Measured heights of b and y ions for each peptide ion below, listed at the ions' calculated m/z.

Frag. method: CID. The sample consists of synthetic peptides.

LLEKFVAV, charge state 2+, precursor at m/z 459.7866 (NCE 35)
189.123;12 "y2",
227.175;32 "b2",
356.218;4 "b3",
401.247;15 "b7^2+",
403.245;3 "y7^2+",
435.260;2 "y4",
484.313;1 "b4",
563.355;9 "y5",
631.381;2 "b5",
692.398;100 "y6",
730.450;28 "b6",
801.487;45 "b7",
805.482;5 "y7"

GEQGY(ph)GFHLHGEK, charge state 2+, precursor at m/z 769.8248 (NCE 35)
276.155;1 "y2",
315.130;4 "b3",
333.177;16 "y3",
372.151;3 "b4",
470.236;23 "y4",
478.669;1 "b8^2+",
535.211;1 "b9^2+",
583.320;18 "y5",
584.253;7 "y9^2+",
603.740;6 "b10^2+",
612.763;20 "y10^2+",
615.181;8 "b5",
632.251;1 "b11^2+",
672.203;4 "b6",
676.793;13 "y11^2+",
696.772;30 "b12^2+",
720.379;84 "y6",
741.314;100 "y12^2+",
819.271;5 "b7",
867.447;8 "y7",
924.469;27 "y8",
956.330;17 "b8",
1069.414;28 "b9",
1167.498;6 "y9",
1206.473;30 "b10",
1224.520;19 "y10",
1263.494;3 "b11",
1392.537;6 "b12"

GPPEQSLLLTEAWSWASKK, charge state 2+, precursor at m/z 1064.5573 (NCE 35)
362.240;4 "y3",
381.177;4 "b4",
433.277;10 "y4",
509.235;12 "b5",
546.777;4 "y9^2+",
596.267;4 "b6",
597.301;4 "y10^2+",
619.356;10 "y5",
706.388;24 "y6",
709.352;16 "b7",
710.385;6 "y12^2+",
766.927;8 "y13^2+",
810.443;2 "y14^2+",
822.436;24 "b8",
874.473;18 "y15^2+",
892.468;31 "y7",
935.520;43 "b9",
938.994;8 "y16^2+",
963.505;53 "y8",
987.520;27 "y17^2+",
991.505;14 "b18^2+",
1036.047;88 "y18^2+",
1036.567;67 "b10",
1092.547;37 "y9",
1165.610;18 "b11",
1193.595;100 "y10",
1236.647;14 "b12",
1306.679;100 "y11",
1419.763;88 "y12",
1422.726;10 "b13",
1509.758;8 "b14",
1532.847;16 "y13",
1619.879;39 "y14",
1695.838;4 "b15",
1747.938;8 "y15",
1766.875;12 "b16",
1853.907;4 "b17",
1876.980;6 "y16",
1974.033;18 "y17",
1982.002;4 "b18"

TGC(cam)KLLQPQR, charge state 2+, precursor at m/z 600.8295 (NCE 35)
175.119;8 "y1",
303.178;2 "y2",
319.107;11 "b3",
337.189;2 "b6^2+",
377.732;1 "y6^2+",
400.230;97 "y3",
401.218;17 "b7^2+",
441.780;12 "y7^2+",
447.202;17 "b4",
449.744;3 "b8^2+",
513.774;5 "b9^2+",
521.795;40 "y8^2+",
528.289;59 "y4",
550.306;9 "y9^2+",
560.286;46 "b5",
641.373;100 "y5",
673.370;44 "b6",
754.457;85 "y6",
801.429;68 "b7",
882.552;23 "y7",
898.482;4 "b8",
1026.540;16 "b9",
1042.583;2 "y8"

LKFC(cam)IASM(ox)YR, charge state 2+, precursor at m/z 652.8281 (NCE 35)
242.186;17 "b2",
338.182;7 "y2",
389.255;16 "b3",
458.704;2 "y7^2+",
485.218;6 "y3",
532.239;8 "y8^2+",
549.285;7 "b4",
565.772;1 "b9^2+",
572.250;28 "y4",
596.286;36 "y9^2+",
643.287;83 "y5",
662.369;6 "b5",
733.407;13 "b6",
756.371;23 "y6",
820.439;4 "b7",
916.402;46 "y7",
967.474;4 "b8",
1063.470;100 "y8",
1130.537;4 "b9"

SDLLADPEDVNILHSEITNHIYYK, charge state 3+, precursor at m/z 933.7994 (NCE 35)
316.150;4 "b3",
429.234;4 "b4",
500.271;5 "b5",
615.298;8 "b6",
872.954;3 "y14^2+",
922.489;2 "y15^2+",
1044.523;2 "y17^2+",
1093.050;100 "y18^2+",
1150.563;68 "y19^2+",
1186.082;73 "y20^2+",
1242.624;13 "y21^2+"

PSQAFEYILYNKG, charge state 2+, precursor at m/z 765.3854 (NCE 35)
313.151;17 "b3",
318.177;19 "y3",
384.188;23 "b4",
481.241;59 "y4",
531.256;23 "b5",
573.795;2 "y9^2+",
594.325;100 "y5",
609.314;1 "y10^2+",
660.299;39 "b6",
673.343;14 "y11^2+",
707.409;38 "y6",
716.859;10 "y12^2+",
727.869;15 "b12^2+",
823.362;43 "b7",
870.472;62 "y7",
936.446;67 "b8",
999.515;70 "y8",
1049.530;67 "b9",
1146.583;74 "y9",
1212.594;33 "b10",
1217.620;47 "y10",
1326.636;17 "b11",
1345.679;19 "y11",
1432.711;12 "y12"

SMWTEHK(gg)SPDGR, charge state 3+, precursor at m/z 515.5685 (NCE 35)
219.080;4 "b2",
232.140;6 "y2",
387.199;1 "y6^2+",
405.159;2 "b3",
444.220;9 "y4",
455.728;3 "y7^2+",
506.207;3 "b4",
507.727;2 "b7^2+",
531.252;2 "y5",
551.243;8 "b8^2+",
570.773;12 "y9^2+",
635.249;1 "b5",
657.283;4 "b10^2+",
663.813;100 "y10^2+"

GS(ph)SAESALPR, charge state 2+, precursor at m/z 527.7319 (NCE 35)
175.119;6 "y1",
225.027;1 "b2",
272.172;100 "y2",
312.059;1 "b3",
336.687;1 "y6^2+",
383.096;6 "b4",
385.256;56 "y3",
415.722;2 "y8^2+",
456.293;17 "y4",
499.221;14 "y9^2+",
512.139;14 "b5",
543.325;40 "y5",
599.171;3 "b6",
670.208;12 "b7",
672.367;18 "y6",
743.405;4 "y7",
783.292;17 "b8",
830.437;4 "y8",
880.345;2 "b9"